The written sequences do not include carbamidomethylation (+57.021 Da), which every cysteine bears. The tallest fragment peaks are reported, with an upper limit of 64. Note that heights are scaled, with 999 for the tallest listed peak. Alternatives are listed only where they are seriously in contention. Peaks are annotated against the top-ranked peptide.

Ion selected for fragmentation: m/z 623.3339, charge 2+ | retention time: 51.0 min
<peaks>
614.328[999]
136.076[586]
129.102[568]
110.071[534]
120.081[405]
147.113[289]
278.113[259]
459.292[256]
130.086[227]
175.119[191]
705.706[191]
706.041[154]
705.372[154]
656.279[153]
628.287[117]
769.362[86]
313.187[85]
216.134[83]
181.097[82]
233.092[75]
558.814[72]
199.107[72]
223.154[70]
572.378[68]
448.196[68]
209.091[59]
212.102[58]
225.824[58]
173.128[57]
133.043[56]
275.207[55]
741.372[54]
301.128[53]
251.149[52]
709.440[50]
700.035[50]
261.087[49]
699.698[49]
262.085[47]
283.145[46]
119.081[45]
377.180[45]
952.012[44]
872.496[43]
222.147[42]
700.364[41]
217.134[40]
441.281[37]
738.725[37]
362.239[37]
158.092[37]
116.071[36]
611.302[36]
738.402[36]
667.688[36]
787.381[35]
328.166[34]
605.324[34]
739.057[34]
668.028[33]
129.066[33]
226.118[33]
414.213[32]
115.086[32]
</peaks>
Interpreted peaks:
| m/z | ion |
|---|---|
| 110.071 | H immonium |
| 120.081 | F immonium |
| 129.102 | y1-H2O |
| 130.086 | y1-NH3 |
| 136.076 | Y immonium |
| 147.113 | y1 |
| 199.107 | a2 |
| 209.091 | b2-H2O |
| 216.134 | int(SK) |
| 223.154 | int(HL-CO) |
| 251.149 | int(HL) |
| 275.207 | y2 |
| 301.128 | int(YH) |
| 313.187 | int(PSK) |
| 362.239 | y3 |
| 414.213 | int(YHL) |
| 441.281 | y4-H2O |
| 448.196 | int(FYH) |
| 459.292 | y4 |
| 558.814 | y9²⁺ |
| 572.378 | y5 |
| 614.328 | prec-H2O²⁺ |
| 656.279 | b5-H2O |
| 709.440 | y6 |
| 769.362 | b6-H2O |
| 787.381 | b6 |
| 872.496 | y7 |
Candidate: EPFYHLPSKK
Assignment confidence: almost certain
Formula: C60H88N14O15
Mass error: -1.7 ppm
Backbone bonds with an ion: 8 of 9
Protein's organism: Homo sapiens
Specificity: one end was not made by the enzyme

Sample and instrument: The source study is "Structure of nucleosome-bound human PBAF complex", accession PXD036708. The analysed material came from Homo sapiens. Structural study of the recombinant 13-subunit human PBAF chromatin remodeling complex bound to an in vitro acetylated nucleosome in the ADP-BeF3 state. Cross-linking mass spectrometry of the PBAF-nucleosome complex supported cryo-EM model building; the three runs are repeat injections of one cross-linked sample. Conditions of this sample: strain: Expi293F; material: purified recombinant PBAF complex bound to acetylated nucleosome; treatment: DSS cross-linking with ADP-BeF3. Digestion protease: trypsin. Instrument: Q Exactive; fragmentation: HCD.